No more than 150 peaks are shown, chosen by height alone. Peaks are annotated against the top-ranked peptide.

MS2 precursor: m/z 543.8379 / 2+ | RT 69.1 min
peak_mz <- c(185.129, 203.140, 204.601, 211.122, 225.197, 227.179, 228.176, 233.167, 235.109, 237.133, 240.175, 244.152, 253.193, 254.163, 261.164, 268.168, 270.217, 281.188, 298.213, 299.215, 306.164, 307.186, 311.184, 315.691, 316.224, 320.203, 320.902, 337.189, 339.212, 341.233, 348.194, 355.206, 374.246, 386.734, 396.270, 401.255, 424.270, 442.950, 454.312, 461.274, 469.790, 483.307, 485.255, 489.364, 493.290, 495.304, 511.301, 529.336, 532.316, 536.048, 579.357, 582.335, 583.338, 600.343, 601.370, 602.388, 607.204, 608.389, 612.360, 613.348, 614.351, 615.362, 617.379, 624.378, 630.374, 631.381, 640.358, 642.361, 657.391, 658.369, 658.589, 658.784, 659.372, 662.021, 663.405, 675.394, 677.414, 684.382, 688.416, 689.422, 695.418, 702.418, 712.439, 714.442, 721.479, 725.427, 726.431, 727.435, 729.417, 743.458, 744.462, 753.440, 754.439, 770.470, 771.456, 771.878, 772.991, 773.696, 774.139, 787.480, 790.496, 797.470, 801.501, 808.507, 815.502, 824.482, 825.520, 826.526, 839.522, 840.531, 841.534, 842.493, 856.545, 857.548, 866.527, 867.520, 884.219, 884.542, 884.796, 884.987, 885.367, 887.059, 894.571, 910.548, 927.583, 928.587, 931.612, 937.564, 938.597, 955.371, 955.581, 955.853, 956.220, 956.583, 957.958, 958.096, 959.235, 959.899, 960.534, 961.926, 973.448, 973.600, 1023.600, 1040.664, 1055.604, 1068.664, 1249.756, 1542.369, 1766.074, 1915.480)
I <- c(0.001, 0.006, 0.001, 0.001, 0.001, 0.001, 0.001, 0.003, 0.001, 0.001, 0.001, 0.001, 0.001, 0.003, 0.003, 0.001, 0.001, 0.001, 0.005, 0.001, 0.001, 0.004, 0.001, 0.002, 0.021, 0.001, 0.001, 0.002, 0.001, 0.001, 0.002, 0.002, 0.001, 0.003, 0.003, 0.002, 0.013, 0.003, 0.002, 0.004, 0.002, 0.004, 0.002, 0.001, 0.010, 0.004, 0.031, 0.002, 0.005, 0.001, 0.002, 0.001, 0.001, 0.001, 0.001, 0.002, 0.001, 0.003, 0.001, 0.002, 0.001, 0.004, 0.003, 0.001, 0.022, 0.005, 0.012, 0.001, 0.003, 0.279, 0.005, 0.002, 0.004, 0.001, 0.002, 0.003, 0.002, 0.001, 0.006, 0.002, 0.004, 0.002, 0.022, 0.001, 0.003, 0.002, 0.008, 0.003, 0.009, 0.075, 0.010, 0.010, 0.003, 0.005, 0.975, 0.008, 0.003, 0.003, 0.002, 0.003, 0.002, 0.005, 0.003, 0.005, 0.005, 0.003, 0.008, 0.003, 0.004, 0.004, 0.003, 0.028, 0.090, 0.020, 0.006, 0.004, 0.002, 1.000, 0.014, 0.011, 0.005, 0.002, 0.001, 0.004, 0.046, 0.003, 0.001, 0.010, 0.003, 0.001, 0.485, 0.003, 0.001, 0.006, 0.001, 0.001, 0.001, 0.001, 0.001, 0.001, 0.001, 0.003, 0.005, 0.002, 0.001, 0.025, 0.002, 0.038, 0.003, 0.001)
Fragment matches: 185.13 y2-H2O, 203.14 y2, 227.18 int LL, 233.17 int FL-CO, 235.11 int SF, 237.13 b2-NH3, 254.16 b2, 261.16 int FL, 268.17 int PGL, 298.21 y3-H2O, 299.22 y3-H2O isotope, 311.18 b3, 316.22 y3, 348.19 int LSF, 355.21 int PGLS, 374.25 int FLL, 396.27 a4, 424.27 b4, 461.27 int LSFL, 483.31 a5, 493.29 b5-H2O, 511.30 b5, 615.36 int PGLSFL, 630.37 a6, 631.38 a6 isotope, 640.36 b6-H2O, 658.37 b6, 659.37 b6 isotope, 663.41 y6, 743.46 a7, 744.46 a7 isotope, 753.44 b7-H2O, 754.44 b7-H2O isotope, 771.46 b7, 815.50 y8-H2O, 856.55 a8, 857.55 a8 isotope, 866.53 b8-H2O, 867.52 b8-H2O isotope, 884.54 b8, 927.58 a9, 928.59 a9 isotope, 937.56 b9-H2O, 955.58 b9, 956.58 b9 isotope
Hits: {"RPGLSFLLAL": "99%"}
PTMs: none; Chemical formula: C52H87N13O12; Monoisotopic mass: 1085.6597 Da; Mass error: +1.4 ppm; Explained intensity: 90%; Bonds covered: 8 of 9; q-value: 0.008; Observed mass: 1085.661 Da; Order not fixed by the main ion series: R1-P2

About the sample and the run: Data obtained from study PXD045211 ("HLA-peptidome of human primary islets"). Sample from Homo sapiens. Experimental condition: material: pancreatic islets; clinical group: non-diabetic donor; treatment: none (untreated); extract: HLA class I-bound peptides (W6/32 immunoprecipitation). No digest: the peptides were measured without adding a protease. Measurements were performed with timsTOF SCP as the instrument.